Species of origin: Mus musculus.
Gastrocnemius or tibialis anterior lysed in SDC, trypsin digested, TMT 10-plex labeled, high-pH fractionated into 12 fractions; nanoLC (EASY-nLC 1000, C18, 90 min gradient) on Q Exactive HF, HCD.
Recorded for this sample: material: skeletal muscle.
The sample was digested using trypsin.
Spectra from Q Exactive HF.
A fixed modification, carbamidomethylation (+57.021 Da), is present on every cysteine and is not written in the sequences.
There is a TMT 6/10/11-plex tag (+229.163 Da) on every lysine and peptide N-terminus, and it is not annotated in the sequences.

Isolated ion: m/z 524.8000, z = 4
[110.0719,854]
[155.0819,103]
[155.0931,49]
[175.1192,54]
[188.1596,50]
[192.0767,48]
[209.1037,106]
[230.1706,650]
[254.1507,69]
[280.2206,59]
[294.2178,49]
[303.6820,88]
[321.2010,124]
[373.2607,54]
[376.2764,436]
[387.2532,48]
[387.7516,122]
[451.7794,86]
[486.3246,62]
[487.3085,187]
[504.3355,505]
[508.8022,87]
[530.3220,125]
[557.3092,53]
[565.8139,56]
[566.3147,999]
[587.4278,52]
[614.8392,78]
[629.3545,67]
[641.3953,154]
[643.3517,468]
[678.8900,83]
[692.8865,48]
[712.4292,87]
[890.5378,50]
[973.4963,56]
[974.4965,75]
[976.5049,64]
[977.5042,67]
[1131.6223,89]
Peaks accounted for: 110.07 [Imm-H], 155.08 [int. PG], 209.10 [int. AH], 230.17 [cleaved tag], 254.15 [int. PGV], 294.22 [b1++], 321.20 [y3++], 376.28 [y1], 451.78 [b3++], 486.32 [y2-H2O], 487.31 [y2-NH3], 504.34 [y2], 508.80 [b5++], 557.31 [b6-H2O++], 566.31 [b6++], 587.43 [b1], 614.84 [b7++], 641.40 [y3], 643.35 [b8++], 692.89 [b9++], 712.43 [y4], 1131.62 [b6]
Best candidate: KWEGGDPGVAHQK, 90%
Modified residues: only the fixed ones
Precursor error: -3.5 ppm
Matched intensity: 81%
Bond coverage: 10 of 12
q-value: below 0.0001